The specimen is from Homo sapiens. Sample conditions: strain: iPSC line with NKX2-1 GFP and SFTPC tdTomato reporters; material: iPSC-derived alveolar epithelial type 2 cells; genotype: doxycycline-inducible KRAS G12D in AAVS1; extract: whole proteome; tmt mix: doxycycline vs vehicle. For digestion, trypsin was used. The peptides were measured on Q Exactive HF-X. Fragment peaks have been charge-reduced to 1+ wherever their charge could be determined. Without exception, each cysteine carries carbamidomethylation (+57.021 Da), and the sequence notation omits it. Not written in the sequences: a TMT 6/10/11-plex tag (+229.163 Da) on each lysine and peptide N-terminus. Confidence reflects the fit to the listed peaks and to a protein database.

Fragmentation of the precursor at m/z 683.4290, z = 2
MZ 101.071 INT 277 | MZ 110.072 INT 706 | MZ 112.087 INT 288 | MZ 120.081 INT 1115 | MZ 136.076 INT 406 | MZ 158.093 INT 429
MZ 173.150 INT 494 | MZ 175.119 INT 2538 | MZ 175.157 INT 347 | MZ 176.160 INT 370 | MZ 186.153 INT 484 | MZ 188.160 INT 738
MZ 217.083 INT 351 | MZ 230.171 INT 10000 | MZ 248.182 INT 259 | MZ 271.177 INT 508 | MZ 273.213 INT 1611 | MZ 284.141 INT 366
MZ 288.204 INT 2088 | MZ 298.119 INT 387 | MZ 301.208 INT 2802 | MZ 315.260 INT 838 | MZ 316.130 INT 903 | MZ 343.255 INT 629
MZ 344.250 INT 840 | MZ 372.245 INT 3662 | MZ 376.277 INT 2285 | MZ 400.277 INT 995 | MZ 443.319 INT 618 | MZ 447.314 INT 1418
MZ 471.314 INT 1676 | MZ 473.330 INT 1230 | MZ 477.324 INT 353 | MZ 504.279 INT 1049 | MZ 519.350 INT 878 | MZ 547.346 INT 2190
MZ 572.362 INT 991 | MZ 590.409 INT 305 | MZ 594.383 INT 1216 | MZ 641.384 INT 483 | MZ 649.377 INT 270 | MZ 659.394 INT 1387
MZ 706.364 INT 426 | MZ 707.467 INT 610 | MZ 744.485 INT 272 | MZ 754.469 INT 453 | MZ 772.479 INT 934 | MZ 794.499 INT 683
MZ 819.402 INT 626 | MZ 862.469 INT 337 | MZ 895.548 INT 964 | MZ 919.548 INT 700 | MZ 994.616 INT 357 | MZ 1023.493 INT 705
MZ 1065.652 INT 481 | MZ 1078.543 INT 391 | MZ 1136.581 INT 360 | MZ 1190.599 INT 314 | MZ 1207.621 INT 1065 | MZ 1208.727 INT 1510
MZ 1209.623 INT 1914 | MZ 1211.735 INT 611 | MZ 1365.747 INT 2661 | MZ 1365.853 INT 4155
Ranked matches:
1) AAVTSLFAK 0.99
Chemical formula: C58[13C]8H110N12[15N]2O16
Theoretical neutral mass: 1364.8433 Da
Error: +0.1 ppm
Share of listed intensity explained: 56%
Bond coverage: 8 of 8
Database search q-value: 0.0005
Species: Bos taurus
Observed mass: 1364.843 Da
Peak identities:
MZ 101.071 INT 277 "unknown" | MZ 110.072 INT 706 "unknown" | MZ 112.087 INT 288 "unknown" | MZ 120.081 INT 1115 "imm F" | MZ 136.076 INT 406 "unknown" | MZ 158.093 INT 429 "unknown"
MZ 173.150 INT 494 "unknown" | MZ 175.119 INT 2538 "unknown" | MZ 175.157 INT 347 "unknown" | MZ 176.160 INT 370 "unknown" | MZ 186.153 INT 484 "unknown" | MZ 188.160 INT 738 "unknown"
MZ 217.083 INT 351 "unknown" | MZ 230.171 INT 10000 "intact tag" | MZ 248.182 INT 259 "unknown" | MZ 271.177 INT 508 "unknown" | MZ 273.213 INT 1611 "a1" | MZ 284.141 INT 366 "unknown"
MZ 288.204 INT 2088 "unknown" | MZ 298.119 INT 387 "unknown" | MZ 301.208 INT 2802 "b1" | MZ 315.260 INT 838 "unknown" | MZ 316.130 INT 903 "unknown" | MZ 343.255 INT 629 "unknown"
MZ 344.250 INT 840 "a2" | MZ 372.245 INT 3662 "b2" | MZ 376.277 INT 2285 "y1" | MZ 400.277 INT 995 "unknown" | MZ 443.319 INT 618 "a3" | MZ 447.314 INT 1418 "y2"
MZ 471.314 INT 1676 "b3" | MZ 473.330 INT 1230 "unknown" | MZ 477.324 INT 353 "unknown" | MZ 504.279 INT 1049 "unknown" | MZ 519.350 INT 878 "unknown" | MZ 547.346 INT 2190 "unknown"
MZ 572.362 INT 991 "b4" | MZ 590.409 INT 305 "unknown" | MZ 594.383 INT 1216 "y3" | MZ 641.384 INT 483 "b5-H2O" | MZ 649.377 INT 270 "unknown" | MZ 659.394 INT 1387 "b5"
MZ 706.364 INT 426 "unknown" | MZ 707.467 INT 610 "y4" | MZ 744.485 INT 272 "a6" | MZ 754.469 INT 453 "b6-H2O" | MZ 772.479 INT 934 "b6" | MZ 794.499 INT 683 "y5"
MZ 819.402 INT 626 "unknown" | MZ 862.469 INT 337 "unknown" | MZ 895.548 INT 964 "y6" | MZ 919.548 INT 700 "b7" | MZ 994.616 INT 357 "y7" | MZ 1023.493 INT 705 "unknown"
MZ 1065.652 INT 481 "y8" | MZ 1078.543 INT 391 "unknown" | MZ 1136.581 INT 360 "unknown" | MZ 1190.599 INT 314 "unknown" | MZ 1207.621 INT 1065 "unknown" | MZ 1208.727 INT 1510 "unknown"
MZ 1209.623 INT 1914 "unknown" | MZ 1211.735 INT 611 "unknown" | MZ 1365.747 INT 2661 "unknown" | MZ 1365.853 INT 4155 "precursor"